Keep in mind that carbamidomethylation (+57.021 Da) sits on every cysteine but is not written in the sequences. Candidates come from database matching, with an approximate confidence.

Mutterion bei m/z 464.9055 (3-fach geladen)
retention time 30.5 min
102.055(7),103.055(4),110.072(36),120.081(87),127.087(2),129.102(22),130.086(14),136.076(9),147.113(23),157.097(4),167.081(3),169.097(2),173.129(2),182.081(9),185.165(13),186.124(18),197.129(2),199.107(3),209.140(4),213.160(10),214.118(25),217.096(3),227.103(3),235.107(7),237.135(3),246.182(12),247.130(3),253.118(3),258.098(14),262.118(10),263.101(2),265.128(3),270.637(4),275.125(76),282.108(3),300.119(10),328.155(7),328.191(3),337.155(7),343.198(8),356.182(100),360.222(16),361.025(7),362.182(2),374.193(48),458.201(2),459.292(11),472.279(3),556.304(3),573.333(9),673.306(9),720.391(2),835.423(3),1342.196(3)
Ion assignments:
y1 +K: 147.113
y2 +V: 246.182
y3 +N: 360.222
y4 +V: 459.292
y5 +N: 573.333
y6 +F: 720.391
y7 +D: 835.423
b2 +HH: 275.125
b3 +V: 374.193
b6 +PSD: 673.306
b6²⁺: 337.155
y1-H2O: 129.102
y1-NH3: 130.086
y3-NH3: 343.198
y5-NH3: 556.304
b3-H2O: 356.182
b5-H2O²⁺: 270.637
b6-H2O²⁺: 328.155
a2: 247.130
internal-NV-CO: 186.124
internal-VP: 197.129
internal-HV-CO: 209.140
internal-NV: 214.118
internal-DF-CO: 235.107
internal-HV: 237.135
internal-FN: 262.118
internal-DF: 263.101
internal-PSD-H2O: 282.108
internal-PSD: 300.119
imm H: 110.072
imm F: 120.081
Rank 1: HHVPSDFNVNVK, secure, 99%
PTMs: none | Formula: C62H93N19O18 | Monoisotopic mass: 1391.6946 Da | Precursor mass error: +0.1 ppm | Backbone bonds with an ion: 9 of 11 | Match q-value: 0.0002 | Protein match: Keratin, type I cytoskeletal 23 (KRT23, Q9C075) | Residues: 217-228 | Species: Homo sapiens | Neutral mass: 1391.695 Da | Order not shown by the fragments: P4-S5

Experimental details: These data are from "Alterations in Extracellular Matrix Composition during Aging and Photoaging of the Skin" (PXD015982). Species of origin: Homo sapiens. Sample details: material: skin, forearm (sun-exposed). Enzyme: trypsin. Instrument = LTQ Orbitrap Velos.